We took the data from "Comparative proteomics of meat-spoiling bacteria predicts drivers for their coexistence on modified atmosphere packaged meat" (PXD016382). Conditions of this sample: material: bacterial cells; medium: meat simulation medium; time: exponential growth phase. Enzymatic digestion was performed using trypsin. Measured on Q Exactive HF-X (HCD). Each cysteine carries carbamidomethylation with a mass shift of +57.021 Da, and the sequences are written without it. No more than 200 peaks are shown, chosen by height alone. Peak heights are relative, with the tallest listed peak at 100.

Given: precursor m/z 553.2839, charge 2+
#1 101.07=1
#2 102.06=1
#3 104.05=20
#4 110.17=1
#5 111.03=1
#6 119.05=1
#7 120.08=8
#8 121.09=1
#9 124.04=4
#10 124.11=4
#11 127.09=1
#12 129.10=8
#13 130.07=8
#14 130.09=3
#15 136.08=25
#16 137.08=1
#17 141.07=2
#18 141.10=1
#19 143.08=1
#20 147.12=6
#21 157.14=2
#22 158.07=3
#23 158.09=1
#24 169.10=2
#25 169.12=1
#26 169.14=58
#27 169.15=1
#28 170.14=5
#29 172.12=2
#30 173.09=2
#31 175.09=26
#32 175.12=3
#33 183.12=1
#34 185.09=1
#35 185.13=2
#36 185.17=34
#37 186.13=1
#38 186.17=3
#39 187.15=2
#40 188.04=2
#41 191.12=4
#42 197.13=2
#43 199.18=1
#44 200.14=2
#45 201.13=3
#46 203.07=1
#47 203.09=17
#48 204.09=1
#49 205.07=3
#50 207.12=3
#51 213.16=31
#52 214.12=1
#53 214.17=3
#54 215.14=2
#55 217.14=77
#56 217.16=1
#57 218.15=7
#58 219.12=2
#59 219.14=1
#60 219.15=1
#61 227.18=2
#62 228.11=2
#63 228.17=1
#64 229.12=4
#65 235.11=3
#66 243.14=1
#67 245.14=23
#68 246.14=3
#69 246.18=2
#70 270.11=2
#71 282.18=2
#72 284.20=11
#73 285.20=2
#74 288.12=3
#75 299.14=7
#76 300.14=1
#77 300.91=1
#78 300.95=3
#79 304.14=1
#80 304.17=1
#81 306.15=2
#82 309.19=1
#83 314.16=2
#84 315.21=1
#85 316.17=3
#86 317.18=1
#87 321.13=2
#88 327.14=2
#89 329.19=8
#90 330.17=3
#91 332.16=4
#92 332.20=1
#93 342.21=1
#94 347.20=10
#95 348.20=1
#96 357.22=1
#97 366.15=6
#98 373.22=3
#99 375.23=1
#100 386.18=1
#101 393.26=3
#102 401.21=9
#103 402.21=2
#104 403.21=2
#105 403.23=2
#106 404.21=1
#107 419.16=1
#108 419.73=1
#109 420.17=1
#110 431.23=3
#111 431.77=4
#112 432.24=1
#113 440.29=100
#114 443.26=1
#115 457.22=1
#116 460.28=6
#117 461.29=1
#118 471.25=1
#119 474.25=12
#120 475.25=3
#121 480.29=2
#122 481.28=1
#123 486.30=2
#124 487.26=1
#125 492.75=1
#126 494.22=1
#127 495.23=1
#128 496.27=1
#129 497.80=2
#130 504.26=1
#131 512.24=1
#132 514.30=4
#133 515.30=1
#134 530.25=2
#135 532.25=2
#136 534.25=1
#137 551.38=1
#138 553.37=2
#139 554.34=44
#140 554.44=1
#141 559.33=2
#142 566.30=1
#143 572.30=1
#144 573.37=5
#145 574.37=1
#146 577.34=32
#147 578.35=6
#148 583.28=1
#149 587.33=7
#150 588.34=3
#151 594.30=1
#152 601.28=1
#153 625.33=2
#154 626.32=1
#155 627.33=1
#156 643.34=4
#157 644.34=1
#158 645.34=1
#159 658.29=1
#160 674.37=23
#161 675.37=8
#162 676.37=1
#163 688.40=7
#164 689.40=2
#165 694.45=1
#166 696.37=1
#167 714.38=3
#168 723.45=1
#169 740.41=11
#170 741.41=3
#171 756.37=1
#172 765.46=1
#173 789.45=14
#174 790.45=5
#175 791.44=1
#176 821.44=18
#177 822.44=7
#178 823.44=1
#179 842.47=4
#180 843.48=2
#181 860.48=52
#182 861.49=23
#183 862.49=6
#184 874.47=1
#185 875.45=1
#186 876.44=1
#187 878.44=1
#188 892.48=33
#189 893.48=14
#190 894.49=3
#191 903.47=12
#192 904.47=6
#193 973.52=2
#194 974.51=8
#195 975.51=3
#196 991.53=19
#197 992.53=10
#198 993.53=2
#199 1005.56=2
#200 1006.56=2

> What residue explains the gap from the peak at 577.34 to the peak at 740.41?
The gap comes to 163.07. The residue that fits is tyrosine (Y), residue mass 163.06.

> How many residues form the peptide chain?
Its length is 9 residues.

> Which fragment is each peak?
m/z 147.12: y1
m/z 246.18: y2
m/z 393.26: y3
m/z 480.29: y4
m/z 577.34: y5
m/z 740.41: y6
m/z 903.47: y7
m/z 974.51: y8
m/z 203.09: b2
m/z 366.15: b3
m/z 129.10: y1-H2O
m/z 130.09: y1-NH3
m/z 228.17: y2-H2O
m/z 559.33: y5-H2O
m/z 175.09: a2
m/z 314.16: int. PSF-H2O
m/z 332.16: int. PSF
m/z 431.23: int. PSFV
m/z 495.23: int. AYYP
m/z 104.05: immonium M
m/z 120.08: immonium F
m/z 136.08: immonium Y
m/z 121.09: immonium F M+1
m/z 137.08: immonium Y M+1
m/z 204.09: b2 M+1
m/z 432.24: int. PSFV M+1
m/z 578.35: y5 M+1
m/z 741.41: y6 M+1
m/z 904.47: y7 M+1
m/z 975.51: y8 M+1

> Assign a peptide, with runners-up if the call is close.
MAYYPSFVK
Posterior probability: 0.99
Likely interfering peptide: IMATDLIEAK, 2+, precursor 552.81. Ions: b2 245.14, b3 316.17, y3 347.20, y4 460.28, b5 532.25, y5 573.37, y6 688.40, y7 789.45, y8 860.48, y9 991.53